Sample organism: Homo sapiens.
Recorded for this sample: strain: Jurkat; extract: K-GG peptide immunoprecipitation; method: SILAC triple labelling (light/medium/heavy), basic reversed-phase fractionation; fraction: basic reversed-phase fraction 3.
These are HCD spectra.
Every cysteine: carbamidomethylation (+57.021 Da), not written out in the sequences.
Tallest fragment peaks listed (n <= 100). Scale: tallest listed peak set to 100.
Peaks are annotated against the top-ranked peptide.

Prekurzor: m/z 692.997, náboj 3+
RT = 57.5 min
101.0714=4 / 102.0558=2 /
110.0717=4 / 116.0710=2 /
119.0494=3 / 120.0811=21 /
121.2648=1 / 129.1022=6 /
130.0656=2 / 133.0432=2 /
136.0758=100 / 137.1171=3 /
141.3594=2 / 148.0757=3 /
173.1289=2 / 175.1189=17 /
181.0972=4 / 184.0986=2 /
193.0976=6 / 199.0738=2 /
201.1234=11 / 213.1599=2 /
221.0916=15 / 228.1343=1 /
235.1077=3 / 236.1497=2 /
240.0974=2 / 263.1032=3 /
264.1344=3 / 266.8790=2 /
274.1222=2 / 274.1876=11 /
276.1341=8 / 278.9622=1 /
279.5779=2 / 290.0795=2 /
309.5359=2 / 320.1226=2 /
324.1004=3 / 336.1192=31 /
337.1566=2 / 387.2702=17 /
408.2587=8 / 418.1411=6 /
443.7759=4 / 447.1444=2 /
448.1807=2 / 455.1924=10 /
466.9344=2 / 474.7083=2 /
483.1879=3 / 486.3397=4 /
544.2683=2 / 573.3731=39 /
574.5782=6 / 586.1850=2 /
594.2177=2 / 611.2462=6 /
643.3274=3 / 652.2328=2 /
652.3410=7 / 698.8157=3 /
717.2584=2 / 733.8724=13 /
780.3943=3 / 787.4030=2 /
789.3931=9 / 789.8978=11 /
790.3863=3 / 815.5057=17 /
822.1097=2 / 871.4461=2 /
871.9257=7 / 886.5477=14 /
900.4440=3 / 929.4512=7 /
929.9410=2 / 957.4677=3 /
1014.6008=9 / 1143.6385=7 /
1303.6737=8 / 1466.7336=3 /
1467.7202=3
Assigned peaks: 136.08: Y immonium, 336.12: b3, 120.08: F immonium, 815.51: y7, 221.09: b2, 886.55: y8, 733.87: y12(2+), 789.90: y13-NH3(2+) isotope, 455.19: a4, 789.39: y13-NH3(2+), 1014.60: y9, 1303.67: y11, 276.13: int(FQ), 408.26: y7(2+), 1143.64: y10, 652.34: y11(2+), 611.25: b5, 193.10: a2, 418.14: int(CEQ), 101.07: Q immonium, 443.78: y8(2+), 263.10: int(DF), 235.11: int(DF-CO), 324.10: int(YC), 957.47: y16(2+), 643.33: y11-H2O(2+), 1466.73: y12, 483.19: b4, 448.18: int(GDFQ), 290.08: int(CE), 871.45: y14(2+), 133.04: C(cam) immonium, 594.22: b5-NH3, 102.06: E immonium, 320.12: int(GDF), 213.16: int(VI)
ID: YGDFQYCEQAKSVIVRN (confidence 99%)
Mods: only the fixed ones | Monoisotopic mass: 2075.9735 Da | Bond coverage: 10 of 16 | Precursor neutral mass: 2075.969 Da